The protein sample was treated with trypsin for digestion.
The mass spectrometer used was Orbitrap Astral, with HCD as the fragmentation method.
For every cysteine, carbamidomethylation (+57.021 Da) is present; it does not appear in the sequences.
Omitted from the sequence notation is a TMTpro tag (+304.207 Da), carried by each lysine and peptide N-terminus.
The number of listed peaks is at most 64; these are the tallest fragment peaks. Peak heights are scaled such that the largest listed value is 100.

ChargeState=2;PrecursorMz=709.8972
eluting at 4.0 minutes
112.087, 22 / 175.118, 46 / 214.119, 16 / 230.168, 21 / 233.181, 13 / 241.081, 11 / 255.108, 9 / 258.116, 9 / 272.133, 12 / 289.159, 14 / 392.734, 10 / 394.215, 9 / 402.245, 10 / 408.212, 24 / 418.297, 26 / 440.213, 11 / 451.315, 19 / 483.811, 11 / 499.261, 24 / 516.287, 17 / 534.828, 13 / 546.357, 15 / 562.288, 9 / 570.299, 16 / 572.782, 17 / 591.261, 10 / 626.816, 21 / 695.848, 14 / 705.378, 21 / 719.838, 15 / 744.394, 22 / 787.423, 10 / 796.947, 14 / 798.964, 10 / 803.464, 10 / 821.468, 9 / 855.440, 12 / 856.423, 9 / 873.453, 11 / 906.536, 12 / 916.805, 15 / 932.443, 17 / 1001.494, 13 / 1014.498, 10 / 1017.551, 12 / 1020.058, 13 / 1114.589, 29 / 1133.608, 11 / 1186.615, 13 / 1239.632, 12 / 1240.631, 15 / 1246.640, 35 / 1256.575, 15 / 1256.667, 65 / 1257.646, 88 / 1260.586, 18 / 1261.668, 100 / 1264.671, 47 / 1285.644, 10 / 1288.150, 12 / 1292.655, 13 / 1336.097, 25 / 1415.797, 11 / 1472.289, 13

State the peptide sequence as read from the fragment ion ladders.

Precursor (2+) at m/z 709.8972: neutral mass 1417.780 Da.

y ions, from the C-terminus, starting at water plus a proton (19.018):
y1 175.118: +156.100 = R
y2 289.159: +114.041 = N
y3 402.245: +113.086 = L/I
y4 516.287: +114.042 = N
y6 744.394: +228.107 = a gap that could be D + L/I, or E + V, or M + P
y7 873.453: +129.059 = E
y8 1001.494: +128.041 = Q
Interval from the last y ion to the full peptide (MH+): 417.29 = L/I with the terminal +304.21

b ions read from the N-terminal end; the starting point is a proton (1.007):
b1 418.297: +417.290 = L/I with the terminal +304.21
b2 546.357: +128.060 = Q
b 1017.551: +471.194 = a gap that this step does not resolve
Difference between MH+ less water and the last b ion: 383.23 = a gap that this step does not resolve

These steps get as far as LQE<gap 228.107>NLNR, leaving the gaps open. Each L may be isoleucine.

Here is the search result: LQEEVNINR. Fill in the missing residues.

EV accounts for the 228.107 gap (calc. 228.111).
Calculated mass 1417.785 Da; observed 1417.780 Da.

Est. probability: 99%
Identified fragments: 175.118 [y1]; 418.297 [b1]; 499.261 [y4-NH3]; 112.087 [R-NH3 immonium]; 744.394 [y6]; 516.287 [y4]; 546.357 [b2]; 289.159 [y2]; 1001.494 [y8]; 1017.551 [b6]; 855.440 [y7-H2O]; 272.133 [y2-NH3]; 873.453 [y7]; 787.423 [b4-NH3]; 402.245 [y3]; 856.423 [y7-NH3]